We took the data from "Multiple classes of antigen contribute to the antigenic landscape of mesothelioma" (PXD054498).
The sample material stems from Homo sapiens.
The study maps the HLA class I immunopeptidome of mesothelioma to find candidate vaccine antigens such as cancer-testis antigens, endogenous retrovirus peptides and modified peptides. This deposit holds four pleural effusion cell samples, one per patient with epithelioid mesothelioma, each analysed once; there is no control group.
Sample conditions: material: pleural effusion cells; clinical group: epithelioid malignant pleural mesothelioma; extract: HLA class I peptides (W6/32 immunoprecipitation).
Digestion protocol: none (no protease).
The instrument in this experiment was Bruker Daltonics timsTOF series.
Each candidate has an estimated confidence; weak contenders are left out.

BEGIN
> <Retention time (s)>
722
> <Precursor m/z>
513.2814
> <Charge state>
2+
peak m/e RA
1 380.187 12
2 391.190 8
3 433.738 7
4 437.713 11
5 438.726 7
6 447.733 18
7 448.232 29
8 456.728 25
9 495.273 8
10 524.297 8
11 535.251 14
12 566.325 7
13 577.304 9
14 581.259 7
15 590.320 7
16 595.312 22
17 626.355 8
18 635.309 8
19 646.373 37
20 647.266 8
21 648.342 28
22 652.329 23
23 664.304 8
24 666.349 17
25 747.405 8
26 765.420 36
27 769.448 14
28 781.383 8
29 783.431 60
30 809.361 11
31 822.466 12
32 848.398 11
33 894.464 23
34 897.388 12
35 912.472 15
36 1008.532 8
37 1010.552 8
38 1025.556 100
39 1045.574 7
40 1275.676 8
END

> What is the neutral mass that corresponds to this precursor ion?
1024.548 Da, i.e. (m/z − 1.00728) × 2.

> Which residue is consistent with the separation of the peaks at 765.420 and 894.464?
The gap amounts to 129.044; the matching residue is glutamate (E) at residue mass 129.043.

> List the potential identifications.
IEHSKAVEI
Probability: 99%
Alternative assignments: none

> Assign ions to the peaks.
380.187 is b_3, 438.726 is b_8-H2O(2+), 447.733 is b_8(2+), 448.232 is y_8-NH3(2+), 577.304 is b_5-H2O, 595.312 is b_5, 646.373 is y_6, 648.342 is b_6-H2O, 666.349 is b_6, 747.405 is b_7-H2O, 765.420 is b_7, 783.431 is y_7, 894.464 is b_8, 912.472 is y_8, 1025.556 is prec

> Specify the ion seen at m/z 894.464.
The identity of the m/z 894.464 peak is b_8: the first 8 residues (IEHSKAVE), charge 1+.